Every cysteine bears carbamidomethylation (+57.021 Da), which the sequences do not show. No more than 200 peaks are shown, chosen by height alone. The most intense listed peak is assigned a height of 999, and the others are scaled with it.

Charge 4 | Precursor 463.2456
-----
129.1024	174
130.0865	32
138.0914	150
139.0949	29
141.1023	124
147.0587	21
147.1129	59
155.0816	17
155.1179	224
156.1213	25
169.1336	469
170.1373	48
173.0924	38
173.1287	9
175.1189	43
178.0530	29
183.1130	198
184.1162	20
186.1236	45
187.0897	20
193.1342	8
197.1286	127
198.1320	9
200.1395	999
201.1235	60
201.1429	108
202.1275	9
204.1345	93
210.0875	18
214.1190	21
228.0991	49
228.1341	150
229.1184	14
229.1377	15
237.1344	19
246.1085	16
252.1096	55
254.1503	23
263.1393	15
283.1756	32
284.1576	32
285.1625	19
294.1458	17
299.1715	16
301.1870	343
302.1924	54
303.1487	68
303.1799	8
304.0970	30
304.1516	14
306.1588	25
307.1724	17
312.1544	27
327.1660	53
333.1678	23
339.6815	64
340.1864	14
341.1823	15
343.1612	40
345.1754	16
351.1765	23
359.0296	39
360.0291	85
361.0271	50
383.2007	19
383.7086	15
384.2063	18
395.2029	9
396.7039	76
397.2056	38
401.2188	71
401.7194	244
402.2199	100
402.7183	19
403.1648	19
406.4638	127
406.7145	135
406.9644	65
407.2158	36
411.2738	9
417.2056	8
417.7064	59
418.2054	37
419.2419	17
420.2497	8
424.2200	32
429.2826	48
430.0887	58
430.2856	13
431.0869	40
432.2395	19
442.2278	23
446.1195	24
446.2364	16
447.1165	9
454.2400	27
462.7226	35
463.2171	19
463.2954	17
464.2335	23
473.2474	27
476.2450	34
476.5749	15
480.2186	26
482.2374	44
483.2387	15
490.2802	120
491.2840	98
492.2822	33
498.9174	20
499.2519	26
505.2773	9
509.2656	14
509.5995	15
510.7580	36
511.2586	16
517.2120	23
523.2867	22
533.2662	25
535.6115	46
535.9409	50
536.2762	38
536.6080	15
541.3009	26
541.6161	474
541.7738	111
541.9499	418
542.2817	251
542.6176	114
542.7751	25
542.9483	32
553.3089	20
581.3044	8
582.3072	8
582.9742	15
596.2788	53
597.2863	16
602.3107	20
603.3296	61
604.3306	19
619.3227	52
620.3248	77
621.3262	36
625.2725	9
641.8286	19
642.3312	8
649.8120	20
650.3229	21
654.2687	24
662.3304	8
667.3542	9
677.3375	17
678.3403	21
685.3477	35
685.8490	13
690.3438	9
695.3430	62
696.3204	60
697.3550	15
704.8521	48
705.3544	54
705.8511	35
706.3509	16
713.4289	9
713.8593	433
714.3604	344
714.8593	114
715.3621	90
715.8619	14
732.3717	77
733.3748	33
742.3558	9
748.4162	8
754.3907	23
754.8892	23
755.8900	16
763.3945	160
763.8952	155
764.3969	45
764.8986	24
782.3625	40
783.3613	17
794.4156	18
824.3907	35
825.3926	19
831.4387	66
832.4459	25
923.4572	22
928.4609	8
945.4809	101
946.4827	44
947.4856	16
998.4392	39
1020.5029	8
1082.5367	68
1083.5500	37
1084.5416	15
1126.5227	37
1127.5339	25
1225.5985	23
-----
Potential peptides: none found

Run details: Conditions of this sample: method: data-dependent acquisition. The enzyme used for digestion was trypsin. Peptide fragmentation: HCD.